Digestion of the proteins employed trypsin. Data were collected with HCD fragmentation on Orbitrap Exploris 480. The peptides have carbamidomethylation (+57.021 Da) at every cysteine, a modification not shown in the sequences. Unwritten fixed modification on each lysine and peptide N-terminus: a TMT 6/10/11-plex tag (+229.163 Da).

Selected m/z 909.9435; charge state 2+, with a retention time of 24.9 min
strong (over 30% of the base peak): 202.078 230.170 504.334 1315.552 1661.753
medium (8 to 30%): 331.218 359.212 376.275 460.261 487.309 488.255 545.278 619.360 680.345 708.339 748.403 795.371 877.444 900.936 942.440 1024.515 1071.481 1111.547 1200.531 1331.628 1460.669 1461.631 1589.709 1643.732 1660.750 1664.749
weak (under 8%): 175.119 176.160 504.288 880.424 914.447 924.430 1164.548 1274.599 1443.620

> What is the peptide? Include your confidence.
EEGYSFEEDQK
Confidence in the match: very high, 99%

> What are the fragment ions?
tag ion	230.17
a1+	331.22
b1+	359.21
y1+	376.28
a2+	460.26
y2-NH3+	487.31
b2+	488.26
y2+	504.33
b3+	545.28
y3+	619.36
a4+	680.35
b4+	708.34
y4+	748.40
b5+	795.37
y5+	877.44
precursor-H2O++	900.94
a6+	914.45
b6-H2O+	924.43
b6+	942.44
y6+	1024.52
b7+	1071.48
y7+	1111.55
b8+	1200.53
y8+	1274.60
b9+	1315.55
y9+	1331.63
b10+	1443.62
y10+	1460.67

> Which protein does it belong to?
Transcription antitermination protein NusB (EU348_01975, A0A411DHY2, Chryseobacterium indologenes), residues 134 to 144; it is shared, with other genes numbering 3.

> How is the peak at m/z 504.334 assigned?
Ion: y2+. m/z: 504.334. Corresponds to the last 2 residues (QK), charge 1+.

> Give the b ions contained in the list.
b1, b2, b3, b4, b5, b6, b7, b8, b9 and b10.